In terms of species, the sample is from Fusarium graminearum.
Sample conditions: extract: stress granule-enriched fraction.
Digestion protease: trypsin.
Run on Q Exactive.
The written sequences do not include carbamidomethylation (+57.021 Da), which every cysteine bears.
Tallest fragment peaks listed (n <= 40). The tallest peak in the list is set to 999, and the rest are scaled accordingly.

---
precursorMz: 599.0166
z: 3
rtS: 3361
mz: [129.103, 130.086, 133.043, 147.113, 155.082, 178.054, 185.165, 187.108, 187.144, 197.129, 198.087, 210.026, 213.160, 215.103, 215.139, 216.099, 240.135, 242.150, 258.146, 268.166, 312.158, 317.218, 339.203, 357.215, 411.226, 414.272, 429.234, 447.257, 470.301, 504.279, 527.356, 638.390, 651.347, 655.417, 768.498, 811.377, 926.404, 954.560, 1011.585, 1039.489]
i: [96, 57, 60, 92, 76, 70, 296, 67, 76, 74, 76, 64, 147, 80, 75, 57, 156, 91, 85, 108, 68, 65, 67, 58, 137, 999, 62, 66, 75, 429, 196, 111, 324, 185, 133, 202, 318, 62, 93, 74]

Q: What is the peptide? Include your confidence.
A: {"VLGSLVNTGGEIQIPGIK": 0.99}

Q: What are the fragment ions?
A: y1-H2O (129.103); y1-NH3 (130.086); y1 (147.113); internal-PG (155.082); a2 (185.165); internal-NT-H2O (198.087); b2 (213.160); internal-NT (216.099); internal-LGS-H2O (240.135); internal-IQ (242.150); internal-LGS (258.146); internal-IPG (268.166); y3 (317.218); b4-H2O (339.203); b4 (357.215); y4 (414.272); b5 (470.301); y5 (527.356); y6-NH3 (638.390); y6 (655.417); y7 (768.498); y9 (954.560); y10 (1011.585)

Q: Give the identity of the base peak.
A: For m/z 414.272, the assignment is y4: the last 4 residues (PGIK), charge 1+.

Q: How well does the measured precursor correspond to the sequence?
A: Referenced to the computed m/z of 599.0156, the error is +1.6 ppm.